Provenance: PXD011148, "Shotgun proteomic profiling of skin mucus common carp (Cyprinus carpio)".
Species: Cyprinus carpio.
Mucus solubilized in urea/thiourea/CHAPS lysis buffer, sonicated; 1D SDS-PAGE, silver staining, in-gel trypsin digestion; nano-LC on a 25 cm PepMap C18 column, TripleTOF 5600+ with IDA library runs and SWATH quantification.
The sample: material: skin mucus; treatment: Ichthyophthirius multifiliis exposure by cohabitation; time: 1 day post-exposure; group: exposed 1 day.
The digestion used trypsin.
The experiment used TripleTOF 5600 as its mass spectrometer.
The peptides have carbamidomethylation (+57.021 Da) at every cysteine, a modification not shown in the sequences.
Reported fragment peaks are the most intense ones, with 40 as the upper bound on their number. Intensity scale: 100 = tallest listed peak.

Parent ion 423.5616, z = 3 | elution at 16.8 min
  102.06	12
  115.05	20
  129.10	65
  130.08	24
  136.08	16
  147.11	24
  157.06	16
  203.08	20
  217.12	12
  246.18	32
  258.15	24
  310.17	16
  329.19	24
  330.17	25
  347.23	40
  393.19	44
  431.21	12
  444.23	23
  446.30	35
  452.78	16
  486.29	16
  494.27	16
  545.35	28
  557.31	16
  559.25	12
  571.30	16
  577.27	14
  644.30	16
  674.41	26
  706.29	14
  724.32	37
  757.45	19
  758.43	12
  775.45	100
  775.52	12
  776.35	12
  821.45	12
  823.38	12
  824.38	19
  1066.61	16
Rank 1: SDYKTEVVTVK
Certainty: secure, 99%
Formula: C56H93N13O20; Monoisotopic mass: 1267.6660 Da; Explained intensity: 60%; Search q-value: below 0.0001
Assigned peaks:
  102.06	12 <E immonium>
  115.05	20 <?>
  129.10	65 <y1-H2O>
  130.08	24 <y1-NH3>
  136.08	16 <Y immonium>
  147.11	24 <y1>
  157.06	16 <?>
  203.08	20 <?>
  217.12	12 <?>
  246.18	32 <y2>
  258.15	24 <?>
  310.17	16 <?>
  329.19	24 <y6-NH3++>
  330.17	25 <?>
  347.23	40 <y3>
  393.19	44 <?>
  431.21	12 <?>
  444.23	23 <?>
  446.30	35 <y4>
  452.78	16 <?>
  486.29	16 <?>
  494.27	16 <?>
  545.35	28 <y5>
  557.31	16 <?>
  559.25	12 <?>
  571.30	16 <?>
  577.27	14 <b5-H2O>
  644.30	16 <?>
  674.41	26 <y6>
  706.29	14 <b6-H2O>
  724.32	37 <b6>
  757.45	19 <y7-H2O>
  758.43	12 <y7-NH3>
  775.45	100 <y7>
  775.52	12 <?>
  776.35	12 <?>
  821.45	12 <?>
  823.38	12 <b7>
  824.38	19 <?>
  1066.61	16 <y9>